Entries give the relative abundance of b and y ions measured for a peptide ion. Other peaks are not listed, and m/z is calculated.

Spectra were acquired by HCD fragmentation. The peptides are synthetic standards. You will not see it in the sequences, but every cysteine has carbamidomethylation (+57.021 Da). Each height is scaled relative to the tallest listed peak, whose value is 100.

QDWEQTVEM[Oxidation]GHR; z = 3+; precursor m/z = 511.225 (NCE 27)
175.119 11 y1
244.093 13 b2
258.621 8 y4++
312.178 4 y2
323.142 17 y5++
369.199 22 y3
372.677 20 y6++
423.200 40 y7++
487.230 33 y8++
516.235 30 y4
551.751 39 y9++
559.215 8 b4
644.791 28 y10++
645.277 100 y5
687.273 7 b5
702.304 13 y11++
744.346 20 y6
788.321 6 b6
845.393 16 y7
973.452 3 y8
1102.495 2 y9

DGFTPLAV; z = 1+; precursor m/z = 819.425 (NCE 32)
118.086 1 y1
173.056 2 b2
189.123 9 y2
302.207 13 y3
320.124 15 b3
399.260 100 y4
421.172 19 b4
500.308 8 y5
518.225 11 b5
631.309 8 b6
702.346 6 b7

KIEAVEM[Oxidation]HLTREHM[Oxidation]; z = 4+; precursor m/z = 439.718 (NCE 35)
166.053 100 y1
242.186 16 b2
294.632 4 y4++
303.112 22 y2
313.820 18 y7+++
345.155 12 y5++
362.832 12 y8+++
371.229 20 b3
401.697 41 y6++
405.846 4 y9+++
432.155 4 y3
438.869 8 y10+++
442.266 78 b4
462.548 2 y11+++
470.227 98 y7++
477.739 4 b8++
530.940 4 b13+++
541.334 29 b5
543.745 24 y8++
588.256 10 y4
608.266 31 y9++
657.800 16 y10++
670.377 12 b6
689.304 35 y5
693.319 20 y11++
757.840 12 y12++
802.388 29 y6
939.447 10 y7

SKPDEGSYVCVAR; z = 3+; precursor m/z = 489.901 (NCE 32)
175.119 9 y1
216.134 6 b2
246.156 12 y2
253.131 7 y4++
302.665 5 y5++
345.224 21 y3
428.214 2 b4
505.255 100 y4
604.324 34 y5
614.278 3 b6
701.310 10 b7
767.387 7 y6
854.419 1 y7
864.373 15 b8
911.440 2 y8
963.442 2 b9
1040.483 1 y9
1155.510 1 y10

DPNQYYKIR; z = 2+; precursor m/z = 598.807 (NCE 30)
175.119 8 y1
213.087 5 b2
288.203 6 y2
327.130 4 b3
416.298 4 y3
435.745 3 y6++
455.188 5 b4
492.767 14 y7++
541.293 100 y8++
579.361 12 y4
742.425 22 y5
870.483 16 y6
984.526 10 y7
1022.494 2 b8

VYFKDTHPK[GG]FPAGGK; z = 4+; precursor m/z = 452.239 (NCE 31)
147.113 31 y1
204.134 27 y2
215.126 37 y5++
261.156 100 y3
263.139 34 b2
332.193 75 y4
410.207 6 b3
429.246 85 y5
446.222 9 b7++
458.256 65 y8++
466.249 6 y12+++
492.254 5 b11+++
515.272 19 y13+++
515.933 6 b12+++
526.785 4 y9++
569.626 14 y14+++
576.314 13 y6
577.309 12 y10++
615.817 13 b9++
634.823 32 y11++
653.329 16 b5
689.351 17 b10++
698.870 45 y12++
754.377 5 b6
772.404 9 y13++
818.452 4 y7
891.436 19 b7
915.505 24 y8

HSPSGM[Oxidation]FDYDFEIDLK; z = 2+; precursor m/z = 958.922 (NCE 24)
147.113 16 y1
225.098 100 b2
260.197 48 y2
375.224 17 y3
488.308 5 y4
617.350 4 y5
715.272 7 b12++
764.419 15 y6
771.814 4 b13++
829.327 5 b14++
846.877 81 y14++
875.335 7 b8
890.393 46 y15++
1042.509 18 y8
1153.426 13 b10
1429.536 13 b12
1542.621 5 b13
1657.647 7 b14
1692.746 31 y14

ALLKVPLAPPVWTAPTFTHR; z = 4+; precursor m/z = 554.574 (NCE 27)
175.119 2 y1
185.128 6 b2
280.651 2 y4++
298.213 3 b3
311.718 8 b6++
312.178 3 y2
368.260 2 b7++
379.701 32 y6++
403.779 6 b8++
413.226 9 y3
415.219 4 y7++
426.307 2 b4
438.231 4 y11+++
452.305 4 b9++
465.743 2 y8++
470.582 100 y12+++
494.261 1 y13+++
500.831 1 b10++
525.376 14 b5
558.783 11 y9++
560.294 11 y4
564.307 2 y15+++
608.317 4 y10++
622.429 14 b6
656.844 36 y11++
661.342 7 y5
705.370 76 y12++
735.513 19 b7
740.888 4 y13++
758.394 33 y6
806.550 77 b8
829.432 8 y7
845.957 3 y15++
930.479 8 y8
1099.724 1 b11
1116.558 8 y9
1312.680 1 y11

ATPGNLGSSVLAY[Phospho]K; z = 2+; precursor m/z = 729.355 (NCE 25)
173.092 2 b2
390.142 2 y2
461.180 2 y3
574.264 2 y4
643.313 100 y12++
693.837 3 y13++
847.396 2 y7
904.418 8 y8
1017.502 2 y9
1188.566 2 y11
1285.619 4 y12